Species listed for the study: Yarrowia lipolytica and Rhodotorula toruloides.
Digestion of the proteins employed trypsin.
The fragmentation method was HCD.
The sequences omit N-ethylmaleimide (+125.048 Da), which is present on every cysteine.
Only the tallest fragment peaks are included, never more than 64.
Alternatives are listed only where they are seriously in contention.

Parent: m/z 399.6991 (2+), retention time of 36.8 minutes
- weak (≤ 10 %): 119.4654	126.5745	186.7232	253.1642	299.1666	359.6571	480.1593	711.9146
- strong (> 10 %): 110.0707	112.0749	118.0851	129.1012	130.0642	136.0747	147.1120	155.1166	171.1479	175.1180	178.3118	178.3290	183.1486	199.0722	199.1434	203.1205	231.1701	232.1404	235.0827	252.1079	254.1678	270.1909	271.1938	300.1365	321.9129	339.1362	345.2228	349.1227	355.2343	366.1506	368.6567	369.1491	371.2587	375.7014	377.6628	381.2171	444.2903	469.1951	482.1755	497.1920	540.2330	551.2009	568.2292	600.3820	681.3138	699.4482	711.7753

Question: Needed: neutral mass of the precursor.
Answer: The expression (m/z − 1.00728) × 2 evaluates to 797.384 Da.

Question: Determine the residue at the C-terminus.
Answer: Valine, i.e. V.

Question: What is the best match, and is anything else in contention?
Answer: NHNMALV
How sure: 95%

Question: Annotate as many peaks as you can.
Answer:
* 118.0851 = y_1
* 231.1701 = y_2
* 252.1079 = b_2
* 366.1506 = b_3
* 497.1920 = b_4
* 568.2292 = b_5
* 681.3138 = b_6
* 235.0827 = b_2-NH3
* 349.1227 = b_3-NH3
* 551.2009 = b_5-NH3
* 469.1951 = a_4
* 540.2330 = a_5
* 110.0707 = immonium H